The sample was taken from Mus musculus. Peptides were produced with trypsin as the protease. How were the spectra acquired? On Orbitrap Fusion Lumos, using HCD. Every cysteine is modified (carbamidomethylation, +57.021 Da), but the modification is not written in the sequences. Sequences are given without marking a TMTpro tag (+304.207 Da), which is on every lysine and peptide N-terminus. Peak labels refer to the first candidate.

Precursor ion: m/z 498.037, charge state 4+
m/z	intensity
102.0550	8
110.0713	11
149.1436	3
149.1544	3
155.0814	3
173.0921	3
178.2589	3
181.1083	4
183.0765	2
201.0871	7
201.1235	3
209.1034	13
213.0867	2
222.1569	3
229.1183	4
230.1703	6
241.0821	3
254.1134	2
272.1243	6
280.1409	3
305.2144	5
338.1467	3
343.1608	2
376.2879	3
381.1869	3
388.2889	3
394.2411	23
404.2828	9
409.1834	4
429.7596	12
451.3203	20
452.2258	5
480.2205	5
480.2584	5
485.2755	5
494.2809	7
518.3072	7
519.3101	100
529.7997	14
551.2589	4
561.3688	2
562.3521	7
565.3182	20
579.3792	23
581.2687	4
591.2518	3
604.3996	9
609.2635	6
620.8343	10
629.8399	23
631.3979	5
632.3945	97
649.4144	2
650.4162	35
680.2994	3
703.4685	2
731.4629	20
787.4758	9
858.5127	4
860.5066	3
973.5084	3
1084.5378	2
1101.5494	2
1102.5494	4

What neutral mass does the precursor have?
In daltons, 1988.119, from (m/z − 1.00728) × 4.

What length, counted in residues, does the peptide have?
13 residues long.

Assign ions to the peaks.
451.32: y1, 579.38: y2, 650.42: y3, 787.48: y4, 394.24: y4^2, 858.51: y5, 429.76: y5^2, 494.28: y6^2, 529.80: y7^2, 565.32: y8^2, 629.84: y9^2, 404.28: b1, 519.31: b2, 632.39: b3, 731.46: b4, 860.51: b5, 561.37: y2-H2O, 562.35: y2-NH3, 485.28: y6-H2O^2, 620.83: y9-H2O^2, 376.29: a1, 604.40: a3, 703.47: a4, 173.09: internal EA-CO, 181.11: internal AH-CO, 183.08: internal EA-H2O, 201.09: internal EA, 201.12: internal DL-CO, 209.10: internal AH, 229.12: internal DL, 254.11: internal EAA-H2O, 272.12: internal EAA, 280.14: internal AHA, 338.15: internal EAH, 343.16: internal AAEA, 409.18: internal AEAH, 102.06: imm. E, 110.07: imm. H, 305.21: intact tag

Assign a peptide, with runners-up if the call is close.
{"VDLVEAAEAHAQK": 0.99}

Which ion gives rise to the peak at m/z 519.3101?
mz=519.3101; ion=b2; description=the first 2 residues (VD), charge 1+

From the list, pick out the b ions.
b1, b2, b3, b4 and b5.

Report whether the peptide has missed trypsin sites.
Missed sites: 0.